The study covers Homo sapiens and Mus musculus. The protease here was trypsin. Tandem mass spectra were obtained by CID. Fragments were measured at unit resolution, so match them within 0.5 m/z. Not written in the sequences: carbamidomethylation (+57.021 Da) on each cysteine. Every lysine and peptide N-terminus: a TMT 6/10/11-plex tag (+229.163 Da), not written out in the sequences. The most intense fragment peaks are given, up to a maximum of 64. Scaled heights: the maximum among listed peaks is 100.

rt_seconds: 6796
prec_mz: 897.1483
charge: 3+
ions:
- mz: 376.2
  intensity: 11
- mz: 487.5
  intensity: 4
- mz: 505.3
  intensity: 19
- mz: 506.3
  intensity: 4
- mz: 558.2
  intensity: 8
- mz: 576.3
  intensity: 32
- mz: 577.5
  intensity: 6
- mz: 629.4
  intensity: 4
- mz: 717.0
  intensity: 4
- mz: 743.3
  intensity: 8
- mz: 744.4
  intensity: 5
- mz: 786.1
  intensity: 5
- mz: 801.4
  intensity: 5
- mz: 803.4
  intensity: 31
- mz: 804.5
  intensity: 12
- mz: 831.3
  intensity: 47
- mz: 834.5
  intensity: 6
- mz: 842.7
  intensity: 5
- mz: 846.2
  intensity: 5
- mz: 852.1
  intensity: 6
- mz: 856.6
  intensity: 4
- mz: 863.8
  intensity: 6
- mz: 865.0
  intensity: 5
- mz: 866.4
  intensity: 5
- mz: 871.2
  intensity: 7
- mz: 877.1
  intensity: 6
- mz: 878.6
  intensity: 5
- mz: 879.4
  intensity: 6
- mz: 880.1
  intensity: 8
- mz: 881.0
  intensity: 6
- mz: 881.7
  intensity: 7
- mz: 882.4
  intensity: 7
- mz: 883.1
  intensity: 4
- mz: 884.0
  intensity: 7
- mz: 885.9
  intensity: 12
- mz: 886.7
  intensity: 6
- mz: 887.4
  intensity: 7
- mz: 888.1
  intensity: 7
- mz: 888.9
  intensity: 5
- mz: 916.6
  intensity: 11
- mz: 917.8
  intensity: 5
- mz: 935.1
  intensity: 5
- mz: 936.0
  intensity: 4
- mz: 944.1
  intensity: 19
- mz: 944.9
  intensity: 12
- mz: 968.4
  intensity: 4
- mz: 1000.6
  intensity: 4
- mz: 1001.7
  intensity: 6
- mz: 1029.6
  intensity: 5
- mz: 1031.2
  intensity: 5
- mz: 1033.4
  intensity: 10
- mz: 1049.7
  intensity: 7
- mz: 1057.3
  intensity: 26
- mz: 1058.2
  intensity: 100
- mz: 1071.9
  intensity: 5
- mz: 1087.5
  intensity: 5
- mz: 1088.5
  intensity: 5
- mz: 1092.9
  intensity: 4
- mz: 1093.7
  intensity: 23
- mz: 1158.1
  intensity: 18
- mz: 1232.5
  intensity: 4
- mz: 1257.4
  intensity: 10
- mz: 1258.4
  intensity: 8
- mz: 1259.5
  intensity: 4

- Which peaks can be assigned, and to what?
  376.2: y1, 505.3: y2, 576.3: y3, 803.4: y5, 916.6: y6, 1029.6: y7, 717.0: y10^2+, 866.4: y13^2+, 743.3: b6, 1087.5: b9, 831.3: b14^2+, 887.4: b15^2+, 944.1: b16^2+, 1057.3: b18^2+, 558.2: y3-H2O, 506.3: y2 13C, 804.5: y5 13C, 917.8: y6 13C

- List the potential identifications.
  {"AAQSGVSQEAVCNEIINIAEK": "99%"}

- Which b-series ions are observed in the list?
  b6, b9, b14, b15, b16 and b18.